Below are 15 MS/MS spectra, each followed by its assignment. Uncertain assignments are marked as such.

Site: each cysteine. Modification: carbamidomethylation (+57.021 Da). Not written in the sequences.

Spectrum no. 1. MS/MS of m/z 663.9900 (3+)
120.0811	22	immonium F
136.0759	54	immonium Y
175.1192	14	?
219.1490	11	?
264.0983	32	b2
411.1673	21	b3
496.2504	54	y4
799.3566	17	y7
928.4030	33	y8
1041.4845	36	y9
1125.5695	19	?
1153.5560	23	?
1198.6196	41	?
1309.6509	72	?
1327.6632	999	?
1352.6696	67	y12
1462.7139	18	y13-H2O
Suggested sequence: (carb)-GYFVQPTIIETSDPHDK, probability 0.40; alternatively anything else, probability 0.60

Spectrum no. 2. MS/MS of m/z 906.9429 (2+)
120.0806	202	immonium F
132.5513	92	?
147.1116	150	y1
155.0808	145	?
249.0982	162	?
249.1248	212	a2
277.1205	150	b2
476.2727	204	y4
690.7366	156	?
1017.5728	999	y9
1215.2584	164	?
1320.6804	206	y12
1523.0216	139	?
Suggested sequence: FESQSSEPSMLLTDLK at M+1, probability 0.90
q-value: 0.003

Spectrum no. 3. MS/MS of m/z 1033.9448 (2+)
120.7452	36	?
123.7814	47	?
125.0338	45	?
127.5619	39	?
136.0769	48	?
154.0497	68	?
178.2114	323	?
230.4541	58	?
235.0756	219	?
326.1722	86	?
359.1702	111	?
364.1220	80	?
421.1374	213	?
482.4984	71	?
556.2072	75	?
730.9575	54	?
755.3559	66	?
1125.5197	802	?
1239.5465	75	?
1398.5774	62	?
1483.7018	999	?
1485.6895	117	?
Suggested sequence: unidentified

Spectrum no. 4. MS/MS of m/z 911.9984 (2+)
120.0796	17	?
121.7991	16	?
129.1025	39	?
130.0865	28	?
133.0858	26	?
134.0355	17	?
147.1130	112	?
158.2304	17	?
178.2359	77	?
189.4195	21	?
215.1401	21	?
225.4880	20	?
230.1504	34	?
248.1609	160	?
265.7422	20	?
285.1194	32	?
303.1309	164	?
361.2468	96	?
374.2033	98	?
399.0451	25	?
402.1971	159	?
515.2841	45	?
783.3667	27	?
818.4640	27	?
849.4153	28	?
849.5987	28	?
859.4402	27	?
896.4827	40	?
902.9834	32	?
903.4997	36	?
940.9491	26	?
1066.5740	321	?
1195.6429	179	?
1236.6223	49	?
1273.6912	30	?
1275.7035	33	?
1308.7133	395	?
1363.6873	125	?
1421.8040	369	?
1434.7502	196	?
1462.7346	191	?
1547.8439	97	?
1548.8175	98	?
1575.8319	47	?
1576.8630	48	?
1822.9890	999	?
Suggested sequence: not identified

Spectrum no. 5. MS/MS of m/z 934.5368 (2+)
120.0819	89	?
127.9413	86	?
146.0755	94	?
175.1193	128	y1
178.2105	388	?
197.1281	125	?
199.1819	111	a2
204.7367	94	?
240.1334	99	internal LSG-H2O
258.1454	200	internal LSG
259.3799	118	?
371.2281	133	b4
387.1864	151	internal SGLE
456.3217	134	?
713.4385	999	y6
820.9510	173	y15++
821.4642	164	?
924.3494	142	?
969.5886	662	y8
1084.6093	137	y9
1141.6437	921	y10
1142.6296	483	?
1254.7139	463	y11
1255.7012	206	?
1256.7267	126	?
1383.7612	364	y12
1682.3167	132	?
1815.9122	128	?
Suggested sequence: LLSGLELGDQKPSQLLR at M+1, probability 0.99
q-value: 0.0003

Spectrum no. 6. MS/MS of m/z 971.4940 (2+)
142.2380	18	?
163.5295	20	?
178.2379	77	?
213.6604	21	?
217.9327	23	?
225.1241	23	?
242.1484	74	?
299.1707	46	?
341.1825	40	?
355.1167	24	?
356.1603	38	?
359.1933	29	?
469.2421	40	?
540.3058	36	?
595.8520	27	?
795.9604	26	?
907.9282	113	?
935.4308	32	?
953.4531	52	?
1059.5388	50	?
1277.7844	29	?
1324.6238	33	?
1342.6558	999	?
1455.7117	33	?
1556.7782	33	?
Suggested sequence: not identified

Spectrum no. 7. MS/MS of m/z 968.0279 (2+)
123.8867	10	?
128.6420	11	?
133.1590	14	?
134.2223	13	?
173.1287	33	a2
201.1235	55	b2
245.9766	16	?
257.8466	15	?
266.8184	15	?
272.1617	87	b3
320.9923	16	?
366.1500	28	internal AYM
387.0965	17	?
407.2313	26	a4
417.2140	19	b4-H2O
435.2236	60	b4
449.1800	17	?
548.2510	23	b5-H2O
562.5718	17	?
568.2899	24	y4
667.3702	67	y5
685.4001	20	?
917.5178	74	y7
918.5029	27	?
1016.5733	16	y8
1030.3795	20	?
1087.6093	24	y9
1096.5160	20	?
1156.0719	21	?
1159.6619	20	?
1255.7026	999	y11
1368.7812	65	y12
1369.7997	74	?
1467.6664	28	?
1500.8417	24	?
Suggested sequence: TVAYMLPAAVHIVHQQR at M+1, probability 0.99
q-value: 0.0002

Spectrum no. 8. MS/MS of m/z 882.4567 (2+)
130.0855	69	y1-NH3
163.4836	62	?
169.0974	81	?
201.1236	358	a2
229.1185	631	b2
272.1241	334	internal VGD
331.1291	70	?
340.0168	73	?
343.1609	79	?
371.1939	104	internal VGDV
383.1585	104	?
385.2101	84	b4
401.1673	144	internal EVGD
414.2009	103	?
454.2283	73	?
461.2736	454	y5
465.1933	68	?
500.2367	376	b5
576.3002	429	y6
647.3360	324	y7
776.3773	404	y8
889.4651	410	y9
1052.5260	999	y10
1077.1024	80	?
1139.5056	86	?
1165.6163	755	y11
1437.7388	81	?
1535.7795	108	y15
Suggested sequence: VEVGDVIYIEAN(deam)SGAVK, probability 0.99
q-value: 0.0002

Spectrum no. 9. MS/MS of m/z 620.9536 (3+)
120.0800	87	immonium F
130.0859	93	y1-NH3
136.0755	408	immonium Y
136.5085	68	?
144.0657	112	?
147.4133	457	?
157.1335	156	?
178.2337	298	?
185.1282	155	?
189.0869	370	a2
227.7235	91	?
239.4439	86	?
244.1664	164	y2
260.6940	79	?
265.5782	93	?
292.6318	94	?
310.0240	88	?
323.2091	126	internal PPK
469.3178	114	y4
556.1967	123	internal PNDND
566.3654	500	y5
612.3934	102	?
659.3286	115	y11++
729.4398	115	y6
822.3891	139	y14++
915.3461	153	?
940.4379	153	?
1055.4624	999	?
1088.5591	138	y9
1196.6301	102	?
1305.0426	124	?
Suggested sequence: DTPNDNDPFDYPPKPK at M+1, probability 0.90
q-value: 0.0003

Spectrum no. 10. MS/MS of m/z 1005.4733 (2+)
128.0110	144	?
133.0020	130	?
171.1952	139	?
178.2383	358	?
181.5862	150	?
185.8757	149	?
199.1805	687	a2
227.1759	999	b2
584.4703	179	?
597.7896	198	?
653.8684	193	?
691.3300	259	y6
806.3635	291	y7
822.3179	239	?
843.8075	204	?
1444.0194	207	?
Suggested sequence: IILSMNSDSELDDSLDNK at M+1, probability 0.60; alternatively anything else, probability 0.40

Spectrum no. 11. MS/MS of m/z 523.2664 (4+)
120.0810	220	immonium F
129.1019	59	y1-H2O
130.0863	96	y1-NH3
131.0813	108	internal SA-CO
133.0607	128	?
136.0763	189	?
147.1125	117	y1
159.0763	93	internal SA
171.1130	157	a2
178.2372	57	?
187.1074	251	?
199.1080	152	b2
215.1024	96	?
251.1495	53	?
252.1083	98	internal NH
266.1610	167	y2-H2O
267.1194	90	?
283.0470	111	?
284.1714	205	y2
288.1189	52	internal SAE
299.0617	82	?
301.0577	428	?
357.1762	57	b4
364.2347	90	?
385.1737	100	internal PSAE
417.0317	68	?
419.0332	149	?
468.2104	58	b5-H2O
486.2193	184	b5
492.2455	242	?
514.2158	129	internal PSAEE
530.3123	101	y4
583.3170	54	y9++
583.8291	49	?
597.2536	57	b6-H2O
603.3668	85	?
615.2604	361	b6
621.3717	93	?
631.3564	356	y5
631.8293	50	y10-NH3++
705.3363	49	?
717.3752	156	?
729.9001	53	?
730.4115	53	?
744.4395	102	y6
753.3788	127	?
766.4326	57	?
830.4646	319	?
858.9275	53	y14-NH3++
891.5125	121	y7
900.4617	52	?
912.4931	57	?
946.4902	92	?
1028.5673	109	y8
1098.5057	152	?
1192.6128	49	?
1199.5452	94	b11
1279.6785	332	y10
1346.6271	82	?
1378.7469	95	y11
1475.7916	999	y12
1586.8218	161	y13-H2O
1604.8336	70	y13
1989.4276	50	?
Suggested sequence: TPSAEEPVNHHFITFVHK, probability 0.99
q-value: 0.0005

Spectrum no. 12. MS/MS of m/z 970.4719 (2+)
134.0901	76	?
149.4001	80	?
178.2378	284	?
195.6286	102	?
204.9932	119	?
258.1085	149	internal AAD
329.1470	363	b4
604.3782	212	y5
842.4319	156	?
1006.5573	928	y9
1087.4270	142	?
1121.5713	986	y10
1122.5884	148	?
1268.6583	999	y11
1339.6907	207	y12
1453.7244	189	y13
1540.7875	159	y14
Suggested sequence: AAADASNAFN(deam)STVDSTLKR, probability 0.90
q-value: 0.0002

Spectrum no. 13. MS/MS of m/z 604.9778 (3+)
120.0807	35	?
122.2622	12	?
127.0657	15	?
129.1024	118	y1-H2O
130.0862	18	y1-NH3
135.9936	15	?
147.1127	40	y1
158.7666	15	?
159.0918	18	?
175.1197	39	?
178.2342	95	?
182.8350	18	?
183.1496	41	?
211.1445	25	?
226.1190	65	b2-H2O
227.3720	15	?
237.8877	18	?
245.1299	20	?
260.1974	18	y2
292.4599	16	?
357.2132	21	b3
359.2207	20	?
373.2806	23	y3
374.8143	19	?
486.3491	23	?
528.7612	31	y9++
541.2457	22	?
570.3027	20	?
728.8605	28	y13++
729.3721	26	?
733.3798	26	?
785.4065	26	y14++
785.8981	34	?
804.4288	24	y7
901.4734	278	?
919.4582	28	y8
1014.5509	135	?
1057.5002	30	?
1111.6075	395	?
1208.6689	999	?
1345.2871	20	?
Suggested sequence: DKLTDALHN(deam)NMADLLK, probability 0.85; alternatively anything else, probability 0.15
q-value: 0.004

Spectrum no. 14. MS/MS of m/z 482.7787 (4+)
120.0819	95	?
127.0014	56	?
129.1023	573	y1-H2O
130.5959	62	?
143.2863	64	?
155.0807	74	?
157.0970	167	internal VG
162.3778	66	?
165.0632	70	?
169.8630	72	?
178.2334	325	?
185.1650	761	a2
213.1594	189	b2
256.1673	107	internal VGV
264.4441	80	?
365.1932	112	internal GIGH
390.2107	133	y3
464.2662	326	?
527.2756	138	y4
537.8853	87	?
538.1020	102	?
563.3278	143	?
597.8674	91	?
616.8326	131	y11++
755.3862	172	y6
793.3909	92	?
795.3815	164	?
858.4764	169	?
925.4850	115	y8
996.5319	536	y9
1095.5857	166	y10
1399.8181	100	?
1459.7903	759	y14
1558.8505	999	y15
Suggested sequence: IVGVVGIGHVAGIVEHWGK at M+1, probability 0.99
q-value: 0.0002

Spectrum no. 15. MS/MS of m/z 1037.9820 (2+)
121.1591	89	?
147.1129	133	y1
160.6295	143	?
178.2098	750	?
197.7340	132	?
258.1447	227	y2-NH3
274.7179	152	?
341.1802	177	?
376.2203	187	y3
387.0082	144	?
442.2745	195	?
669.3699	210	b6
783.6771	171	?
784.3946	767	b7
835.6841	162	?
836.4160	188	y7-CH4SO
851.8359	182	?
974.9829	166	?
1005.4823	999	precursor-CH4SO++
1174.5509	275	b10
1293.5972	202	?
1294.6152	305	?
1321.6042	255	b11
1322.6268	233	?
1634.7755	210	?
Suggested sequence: NRDGLIDFNEFM(ox)TETQK at M+1, probability 0.90
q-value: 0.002

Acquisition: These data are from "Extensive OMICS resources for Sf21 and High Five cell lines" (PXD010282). Species listed for the study: Spodoptera frugiperda and Trichoplusia ni. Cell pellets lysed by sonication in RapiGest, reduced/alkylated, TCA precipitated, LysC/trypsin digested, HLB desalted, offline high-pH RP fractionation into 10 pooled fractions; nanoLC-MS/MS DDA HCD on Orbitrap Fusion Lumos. Cleavage enzyme: trypsin. Fragments with a clear isotope pattern were recalculated as singly charged ions.